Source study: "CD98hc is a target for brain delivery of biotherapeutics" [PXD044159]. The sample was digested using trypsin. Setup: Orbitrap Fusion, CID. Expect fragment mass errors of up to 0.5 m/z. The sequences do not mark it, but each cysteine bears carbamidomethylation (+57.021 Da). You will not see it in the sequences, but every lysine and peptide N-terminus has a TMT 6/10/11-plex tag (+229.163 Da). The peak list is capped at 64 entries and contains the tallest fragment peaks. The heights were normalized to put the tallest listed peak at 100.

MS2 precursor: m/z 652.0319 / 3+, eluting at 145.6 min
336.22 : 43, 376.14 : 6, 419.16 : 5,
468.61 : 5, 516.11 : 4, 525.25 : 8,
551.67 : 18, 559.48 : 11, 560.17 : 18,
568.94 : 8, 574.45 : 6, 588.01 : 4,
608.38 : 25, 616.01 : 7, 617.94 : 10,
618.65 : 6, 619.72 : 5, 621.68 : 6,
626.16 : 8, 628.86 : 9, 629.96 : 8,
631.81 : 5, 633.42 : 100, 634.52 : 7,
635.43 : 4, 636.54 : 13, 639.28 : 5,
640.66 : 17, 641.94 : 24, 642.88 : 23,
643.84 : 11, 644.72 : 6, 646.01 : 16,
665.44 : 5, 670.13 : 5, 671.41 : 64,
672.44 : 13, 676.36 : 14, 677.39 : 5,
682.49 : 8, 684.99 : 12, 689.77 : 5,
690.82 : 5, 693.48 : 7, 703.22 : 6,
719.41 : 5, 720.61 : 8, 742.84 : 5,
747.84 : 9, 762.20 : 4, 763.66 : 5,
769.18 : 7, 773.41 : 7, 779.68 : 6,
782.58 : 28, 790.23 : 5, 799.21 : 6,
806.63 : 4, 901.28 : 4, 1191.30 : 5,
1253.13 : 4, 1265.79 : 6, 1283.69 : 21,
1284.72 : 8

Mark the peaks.
376.14	y1
574.45	y3
671.41	y4
336.22	y4++
763.66	y11++
799.21	y12++
568.94	b8++
1283.69	b9
617.94	y9-H2O++
633.42	b9-H2O++
525.25	b7++ or b3-NH3
646.01	precursor-H2O+++
672.44	y4 M+1
1284.72	b9 M+1

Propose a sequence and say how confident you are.
QALCYALSFPPTK
P(correct): 99%
Alternative assignments: none found

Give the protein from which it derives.
Rho guanine nucleotide exchange factor 17 (ARHGEF17, Q96PE2), residues 1423 to 1435.